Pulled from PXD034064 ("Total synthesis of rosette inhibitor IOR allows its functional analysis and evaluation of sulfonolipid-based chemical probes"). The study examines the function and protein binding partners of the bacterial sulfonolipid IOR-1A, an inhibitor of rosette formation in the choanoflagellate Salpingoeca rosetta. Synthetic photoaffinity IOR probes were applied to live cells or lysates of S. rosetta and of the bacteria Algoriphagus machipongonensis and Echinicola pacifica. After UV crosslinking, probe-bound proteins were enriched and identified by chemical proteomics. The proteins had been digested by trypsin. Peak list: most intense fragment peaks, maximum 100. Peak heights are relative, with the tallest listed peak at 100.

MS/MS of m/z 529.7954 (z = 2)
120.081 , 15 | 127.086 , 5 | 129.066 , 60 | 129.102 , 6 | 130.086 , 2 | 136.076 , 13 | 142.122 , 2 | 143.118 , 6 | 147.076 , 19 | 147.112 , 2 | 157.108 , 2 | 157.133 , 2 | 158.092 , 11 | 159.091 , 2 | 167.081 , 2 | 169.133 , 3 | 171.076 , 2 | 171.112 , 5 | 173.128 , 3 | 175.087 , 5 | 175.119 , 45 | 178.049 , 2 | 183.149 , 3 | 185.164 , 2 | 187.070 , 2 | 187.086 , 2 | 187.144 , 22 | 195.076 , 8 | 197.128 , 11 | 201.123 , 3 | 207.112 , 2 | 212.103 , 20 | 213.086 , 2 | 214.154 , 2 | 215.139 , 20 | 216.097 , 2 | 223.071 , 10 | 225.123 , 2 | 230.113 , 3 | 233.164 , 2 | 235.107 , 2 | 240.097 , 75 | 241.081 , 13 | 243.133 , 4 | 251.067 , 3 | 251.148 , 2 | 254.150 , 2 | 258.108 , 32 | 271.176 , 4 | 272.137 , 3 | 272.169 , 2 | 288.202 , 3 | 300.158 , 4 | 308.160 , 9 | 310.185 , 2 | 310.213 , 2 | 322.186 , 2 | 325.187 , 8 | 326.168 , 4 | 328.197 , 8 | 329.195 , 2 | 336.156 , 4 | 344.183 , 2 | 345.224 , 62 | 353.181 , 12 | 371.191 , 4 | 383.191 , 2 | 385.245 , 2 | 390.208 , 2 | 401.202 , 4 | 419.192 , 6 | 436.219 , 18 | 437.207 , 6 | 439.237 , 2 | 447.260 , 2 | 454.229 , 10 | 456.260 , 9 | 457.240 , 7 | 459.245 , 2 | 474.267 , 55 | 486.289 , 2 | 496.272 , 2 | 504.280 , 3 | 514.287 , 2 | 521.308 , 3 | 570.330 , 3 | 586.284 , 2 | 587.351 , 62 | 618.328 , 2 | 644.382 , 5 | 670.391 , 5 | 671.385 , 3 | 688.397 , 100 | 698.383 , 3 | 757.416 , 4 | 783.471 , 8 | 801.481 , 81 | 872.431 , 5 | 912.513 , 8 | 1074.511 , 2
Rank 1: EQLTLEGIR - near certain
Calculated monoisotopic mass: 1057.5768 Da
Precursor error: -0.5 ppm
Backbone bonds with an ion: 7 of 8
Protein match: RNA helicase (PTSG_07865, F2UGJ8)
Residues: 242-250
Protein's organism: Salpingoeca rosetta
Measured neutral mass: 1057.576 Da
Peak assignments: y1 (175.119) | y2 (288.202) | y3 (345.224) | y4 (474.267) | y5 (587.351) | y6 (688.397) | y7 (801.481) | b2 (258.108) | b3 (371.191) | y1-H2O (157.108) | y1-NH3 (158.092) | y2-NH3 (271.176) | y3-NH3 (328.197) | y4-H2O (456.260) | y4-NH3 (457.240) | y5-NH3 (570.330) | y6-H2O (670.391) | y7-H2O (783.471) | y8-NH3 (912.513) | b2-H2O (240.097) | b2-NH3 (241.081) | b3-H2O (353.181) | b4-H2O (454.229) | a2 (230.113) | GI-CO internal (143.118) | GI internal (171.112) | EG internal (187.070) | LT-CO internal (187.144) | LT-H2O internal (197.128) | LT internal (215.139) | LE-H2O internal (225.123) | LE internal (243.133) | TLE-H2O internal (326.168) | TLE internal (344.183) | TLEG internal (401.202)